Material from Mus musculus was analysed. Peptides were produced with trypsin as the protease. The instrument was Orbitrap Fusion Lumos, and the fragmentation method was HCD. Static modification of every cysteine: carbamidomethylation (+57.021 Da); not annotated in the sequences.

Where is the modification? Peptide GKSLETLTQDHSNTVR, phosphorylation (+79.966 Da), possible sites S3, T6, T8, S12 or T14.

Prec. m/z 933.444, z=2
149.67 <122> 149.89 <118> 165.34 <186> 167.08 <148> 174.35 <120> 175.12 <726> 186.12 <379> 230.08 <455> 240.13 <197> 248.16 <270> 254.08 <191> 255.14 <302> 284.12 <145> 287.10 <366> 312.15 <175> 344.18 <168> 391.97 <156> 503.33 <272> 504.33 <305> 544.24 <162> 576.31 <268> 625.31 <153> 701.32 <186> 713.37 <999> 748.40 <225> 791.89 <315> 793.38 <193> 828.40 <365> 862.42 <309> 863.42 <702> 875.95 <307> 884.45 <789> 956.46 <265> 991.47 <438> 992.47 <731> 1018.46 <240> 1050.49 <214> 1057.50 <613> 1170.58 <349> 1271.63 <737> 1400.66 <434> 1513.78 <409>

The site turns out to be S3: GKS(+79.97)LETLTQDHSNTVR. S3, not T6, is consistent with y11 at 1271.63 and y12 at 1400.66. It is S3, and not T8, that fits y9 at 1057.50, y11 at 1271.63 and y12 at 1400.66. Take y6 at 713.37, y9 at 1057.50 and y11 at 1271.63: this evidence fits S3 and not S12.

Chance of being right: 99%
Fragment assignments:
175.12,y1
186.12,b2
255.14,b3-H3PO4
576.31,y5
713.37,y6
791.89,y14-H3PO4++
828.40,y7
884.45,parent-H3PO4++
956.46,y8
1057.50,y9
1170.58,y10
1271.63,y11
1400.66,y12